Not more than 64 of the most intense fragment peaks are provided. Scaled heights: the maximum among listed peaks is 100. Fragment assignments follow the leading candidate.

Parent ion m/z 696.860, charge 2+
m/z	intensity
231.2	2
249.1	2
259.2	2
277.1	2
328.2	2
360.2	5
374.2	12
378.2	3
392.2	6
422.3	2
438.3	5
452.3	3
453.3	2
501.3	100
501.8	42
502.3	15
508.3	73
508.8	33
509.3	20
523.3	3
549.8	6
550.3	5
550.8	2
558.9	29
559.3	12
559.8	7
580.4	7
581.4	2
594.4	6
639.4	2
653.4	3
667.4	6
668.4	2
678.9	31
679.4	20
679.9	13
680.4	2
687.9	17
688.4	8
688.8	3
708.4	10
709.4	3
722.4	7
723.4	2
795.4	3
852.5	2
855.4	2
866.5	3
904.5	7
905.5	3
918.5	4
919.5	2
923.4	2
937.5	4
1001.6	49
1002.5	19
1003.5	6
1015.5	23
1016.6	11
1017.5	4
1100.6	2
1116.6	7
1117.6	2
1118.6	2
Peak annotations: none made
Candidates, best first: no reliable match

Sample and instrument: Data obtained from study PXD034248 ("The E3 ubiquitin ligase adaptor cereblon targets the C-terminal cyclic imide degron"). The sample derives from Homo sapiens. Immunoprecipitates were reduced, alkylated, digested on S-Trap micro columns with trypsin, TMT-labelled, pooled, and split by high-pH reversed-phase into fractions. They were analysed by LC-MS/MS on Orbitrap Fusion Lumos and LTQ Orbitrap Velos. Cleaved with trypsin. Fragmentation method: CID. Expect fragment mass errors of up to 0.5 m/z.